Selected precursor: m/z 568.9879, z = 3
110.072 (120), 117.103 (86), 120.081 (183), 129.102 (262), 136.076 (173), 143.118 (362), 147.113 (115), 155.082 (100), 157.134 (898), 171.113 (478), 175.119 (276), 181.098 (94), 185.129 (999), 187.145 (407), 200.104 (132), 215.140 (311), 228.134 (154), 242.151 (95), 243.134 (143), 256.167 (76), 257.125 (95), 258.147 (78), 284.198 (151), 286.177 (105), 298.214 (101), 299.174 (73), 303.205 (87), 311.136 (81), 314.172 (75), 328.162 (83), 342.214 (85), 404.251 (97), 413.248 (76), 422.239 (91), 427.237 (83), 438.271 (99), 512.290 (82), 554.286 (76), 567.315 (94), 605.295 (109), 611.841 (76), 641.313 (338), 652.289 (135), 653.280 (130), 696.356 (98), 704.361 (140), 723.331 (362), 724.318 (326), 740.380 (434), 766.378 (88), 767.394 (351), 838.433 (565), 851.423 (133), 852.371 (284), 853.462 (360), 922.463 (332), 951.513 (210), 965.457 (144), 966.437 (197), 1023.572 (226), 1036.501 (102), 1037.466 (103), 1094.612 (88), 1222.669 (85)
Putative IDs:
1. IAVQAGAAGIIVSNHGAR (low, 50%)
2. LAVQAGAAGIIVSNHGAR (low, 50%)
Mass alone cannot separate the I and L versions.
Labelled peaks for the first candidate: 110.072: immonium H, 157.134: a2, 175.119: y1, 185.129: b2, 200.104: AGA internal, 242.151: AGI internal, 257.125: QAG internal, 284.198: b3, 299.174: AVQ internal, 328.162: QAGA internal, 427.237: y8++, 512.290: y10++, 554.286: y5, 611.841: y13++, 641.313: y6, 740.380: y7, 853.462: y8, 1023.572: y10, 1094.612: y11, 1222.669: y13
Probable co-eluting peptide: ALIAAEYTGVK, 2+, precursor 568.32. Ions: 147.113: y1, 298.214: b3, 303.205: y3, 404.251: y4, 567.315: y5, 696.356: y6, 767.394: y7, 838.433: y8, 951.513: y9

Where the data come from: Enzyme used for proteolysis: trypsin. Fragmentation method: HCD.